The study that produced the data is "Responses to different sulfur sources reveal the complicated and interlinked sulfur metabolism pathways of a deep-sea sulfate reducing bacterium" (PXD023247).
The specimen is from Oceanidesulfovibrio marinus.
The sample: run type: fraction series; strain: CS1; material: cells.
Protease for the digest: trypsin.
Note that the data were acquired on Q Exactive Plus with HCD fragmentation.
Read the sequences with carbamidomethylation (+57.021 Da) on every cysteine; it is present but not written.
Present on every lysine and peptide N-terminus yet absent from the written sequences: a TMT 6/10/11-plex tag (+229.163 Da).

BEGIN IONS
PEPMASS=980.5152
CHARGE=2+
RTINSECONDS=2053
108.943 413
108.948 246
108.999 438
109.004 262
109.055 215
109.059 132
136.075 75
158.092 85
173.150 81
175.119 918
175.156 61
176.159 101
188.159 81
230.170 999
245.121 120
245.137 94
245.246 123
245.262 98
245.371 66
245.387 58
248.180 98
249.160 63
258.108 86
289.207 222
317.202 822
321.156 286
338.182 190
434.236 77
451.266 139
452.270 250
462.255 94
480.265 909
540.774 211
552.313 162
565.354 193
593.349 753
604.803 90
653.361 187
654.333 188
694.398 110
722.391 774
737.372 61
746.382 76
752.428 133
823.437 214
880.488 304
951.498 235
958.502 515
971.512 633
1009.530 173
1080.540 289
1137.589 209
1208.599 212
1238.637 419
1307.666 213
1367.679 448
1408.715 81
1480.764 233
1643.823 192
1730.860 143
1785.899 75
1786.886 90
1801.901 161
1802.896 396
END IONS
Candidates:
1. SYIETQEQVTTLYR (prob. 0.99)
Modified residues: only the fixed ones
Formula: C84[13C]4H139N20[15N]O29
Monoisotopic mass: 1959.0152 Da
Share of listed intensity explained: 71%
Assignments: 136.075 -> immonium Y; 158.092 -> y(1)-NH3; 175.119 -> y(1); 230.170 -> tag ion; 258.108 -> internal-QE; 289.207 -> a(1); 317.202 -> b(1); 321.156 -> y(2)-NH3; 338.182 -> y(2); 434.236 -> y(3)-NH3; 451.266 -> y(3); 452.270 -> a(2); 462.255 -> b(2)-H2O; 480.265 -> b(2); 552.313 -> y(4); 565.354 -> a(3); 593.349 -> b(3); 653.361 -> y(5); 694.398 -> a(4); 722.391 -> b(4); 752.428 -> y(6); 823.437 -> b(5); 880.488 -> y(7); 951.498 -> b(6); 971.512 -> precursor-H2O^2; 1009.530 -> y(8); 1080.540 -> b(7); 1137.589 -> y(9); 1208.599 -> b(8); 1238.637 -> y(10); 1307.666 -> b(9); 1367.679 -> y(11); 1408.715 -> b(10); 1480.764 -> y(12); 1643.823 -> y(13); 1785.899 -> b(13)